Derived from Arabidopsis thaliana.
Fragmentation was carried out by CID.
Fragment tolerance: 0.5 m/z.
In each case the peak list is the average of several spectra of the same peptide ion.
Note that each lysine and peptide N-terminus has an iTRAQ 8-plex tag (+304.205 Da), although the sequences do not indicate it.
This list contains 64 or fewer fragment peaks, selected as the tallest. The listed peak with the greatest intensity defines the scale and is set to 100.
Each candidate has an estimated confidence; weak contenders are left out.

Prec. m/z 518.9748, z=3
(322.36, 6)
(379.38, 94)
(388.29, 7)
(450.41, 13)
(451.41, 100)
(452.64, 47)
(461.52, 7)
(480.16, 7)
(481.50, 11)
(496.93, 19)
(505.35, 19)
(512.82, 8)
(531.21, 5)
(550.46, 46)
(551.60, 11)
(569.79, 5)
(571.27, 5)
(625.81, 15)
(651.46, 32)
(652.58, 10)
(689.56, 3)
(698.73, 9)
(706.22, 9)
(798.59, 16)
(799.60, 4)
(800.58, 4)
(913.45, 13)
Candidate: TVHDFTVK
Confidence in the match: firm
Close rivals: none
PTMs: only the fixed ones | Chemical formula: C57[13C]14H115N17[15N]2O19 | Share of listed intensity explained: 66% | Bonds covered: 6 of 7 | Source protein: Phospholipid hydroperoxide glutathione peroxidase 1, chloroplastic (GPX1, P52032) | Protein positions: 78-85 | Species: Arabidopsis thaliana | Order taken from the database: T1-V2
Peaks accounted for:
ion	m/z
b4(2+)	379.38
y1	451.41
b2	505.35
y2	550.46
y2 iso1	551.60
y3	651.46
y3 iso1	652.58
y4	798.59
y4 iso1	799.60
y5	913.45